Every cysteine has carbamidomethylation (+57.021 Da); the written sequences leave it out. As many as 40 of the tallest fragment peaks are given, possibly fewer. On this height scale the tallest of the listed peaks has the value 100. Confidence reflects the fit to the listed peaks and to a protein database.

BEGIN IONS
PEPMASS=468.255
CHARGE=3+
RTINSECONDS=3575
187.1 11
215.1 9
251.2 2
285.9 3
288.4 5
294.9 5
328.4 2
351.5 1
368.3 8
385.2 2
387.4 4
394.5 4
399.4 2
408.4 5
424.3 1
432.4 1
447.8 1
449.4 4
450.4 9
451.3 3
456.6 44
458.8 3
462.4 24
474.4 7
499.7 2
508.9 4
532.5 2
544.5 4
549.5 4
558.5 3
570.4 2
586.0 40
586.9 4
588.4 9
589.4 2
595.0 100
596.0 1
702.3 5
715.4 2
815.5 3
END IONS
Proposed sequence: DVTKEEINSVLR - 0.99
Chemical formula: C59H103N17O22
Calculated monoisotopic mass: 1401.7464 Da
Matched intensity: 83%
Neutral mass: 1401.743 Da
Order not shown by the fragments: D1-V2, K4-E6, L11-R12
Fragment matches: 595.0: y10^2, 456.6: b8-18^2, 586.0: y10-18^2, 462.4: parent-18^3, 187.1: a2, 588.4: y5, 215.1: b2, 474.4: y4, 408.4: b7^2, 294.9: y5^2, 702.3: b6, 288.4: y2, 508.9: b9^2, 387.4: y3, 549.5: b10-18^2, 544.5: y9^2, 815.5: b7, 558.5: b10^2, 399.4: b7-18^2, 589.4: y5 isotope

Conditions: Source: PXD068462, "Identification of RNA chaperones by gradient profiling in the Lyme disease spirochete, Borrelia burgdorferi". The sample was prepared from Borreliella burgdorferi. Conditions of this sample: run type: fraction series; strain: B31-5A4; material: cell lysate; medium: BSK-II medium; extract: glycerol gradient 10-40% fraction; fraction: fraction 5. Cleavage enzyme: trypsin. Mass spectrometer LTQ Orbitrap Velos, fragmentation CID. Fragment m/z values are accurate only to about 0.5.